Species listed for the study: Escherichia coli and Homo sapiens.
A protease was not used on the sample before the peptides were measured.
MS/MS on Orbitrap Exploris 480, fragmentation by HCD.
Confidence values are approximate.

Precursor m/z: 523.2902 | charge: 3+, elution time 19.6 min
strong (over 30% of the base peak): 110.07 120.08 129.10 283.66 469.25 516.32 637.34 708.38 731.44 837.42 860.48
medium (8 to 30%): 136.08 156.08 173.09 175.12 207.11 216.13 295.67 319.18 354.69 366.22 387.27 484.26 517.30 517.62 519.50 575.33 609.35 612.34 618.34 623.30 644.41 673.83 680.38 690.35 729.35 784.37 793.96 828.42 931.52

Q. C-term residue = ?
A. Residue: arginine (R).

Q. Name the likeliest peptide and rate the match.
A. PRSGAPAAESKEIVR
Chance of being right: 0.99

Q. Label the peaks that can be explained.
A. y1 = 175.12; y3 = 387.27; y4 = 516.32; y5 = 644.41; y6 = 731.44; y6(2+) = 366.22; y7 = 860.48; y8 = 931.52; b5 = 469.25; b6(2+) = 283.66; b7 = 637.34; b7(2+) = 319.18; b8 = 708.38; b8(2+) = 354.69; b9 = 837.42; a7 = 609.35; a8 = 680.38; precursor-NH3(3+) = 517.62; int(SK) = 216.13